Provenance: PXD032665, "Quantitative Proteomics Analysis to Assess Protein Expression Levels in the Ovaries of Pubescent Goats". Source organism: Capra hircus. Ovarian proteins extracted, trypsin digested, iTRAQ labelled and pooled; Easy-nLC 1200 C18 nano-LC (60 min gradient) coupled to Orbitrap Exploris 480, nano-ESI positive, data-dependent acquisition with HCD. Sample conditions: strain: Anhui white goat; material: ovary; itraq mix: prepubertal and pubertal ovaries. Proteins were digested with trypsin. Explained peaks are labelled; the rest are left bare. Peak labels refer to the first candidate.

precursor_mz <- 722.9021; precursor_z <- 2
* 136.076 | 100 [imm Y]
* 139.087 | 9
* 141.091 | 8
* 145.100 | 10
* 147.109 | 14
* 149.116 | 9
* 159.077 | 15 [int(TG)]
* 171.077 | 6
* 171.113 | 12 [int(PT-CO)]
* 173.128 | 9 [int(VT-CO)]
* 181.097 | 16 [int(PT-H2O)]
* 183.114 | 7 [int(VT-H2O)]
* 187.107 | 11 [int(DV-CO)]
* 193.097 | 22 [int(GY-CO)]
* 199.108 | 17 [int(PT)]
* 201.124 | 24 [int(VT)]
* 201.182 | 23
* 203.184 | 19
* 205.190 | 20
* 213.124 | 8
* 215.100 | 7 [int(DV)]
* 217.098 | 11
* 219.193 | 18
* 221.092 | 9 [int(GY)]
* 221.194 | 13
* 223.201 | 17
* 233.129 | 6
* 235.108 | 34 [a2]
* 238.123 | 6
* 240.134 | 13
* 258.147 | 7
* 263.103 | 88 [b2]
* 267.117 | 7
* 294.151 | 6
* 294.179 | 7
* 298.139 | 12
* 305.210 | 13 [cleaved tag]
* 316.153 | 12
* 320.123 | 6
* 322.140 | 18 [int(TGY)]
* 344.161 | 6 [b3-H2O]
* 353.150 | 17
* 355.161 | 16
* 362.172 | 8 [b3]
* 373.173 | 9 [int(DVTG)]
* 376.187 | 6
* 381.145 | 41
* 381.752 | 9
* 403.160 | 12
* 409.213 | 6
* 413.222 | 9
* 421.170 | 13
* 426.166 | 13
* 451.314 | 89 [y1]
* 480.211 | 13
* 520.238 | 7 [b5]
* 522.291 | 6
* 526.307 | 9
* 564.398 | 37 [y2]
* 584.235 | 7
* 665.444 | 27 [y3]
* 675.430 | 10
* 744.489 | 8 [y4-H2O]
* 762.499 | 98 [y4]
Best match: FDVTGYPTIK[+304.2054] (99%)
Modifications: an iTRAQ 8-plex tag on K10; Calculated mass: 1443.7916 Da; Bond coverage: 7 of 9; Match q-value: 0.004; Order taken from the database: F1-D2, T4-G5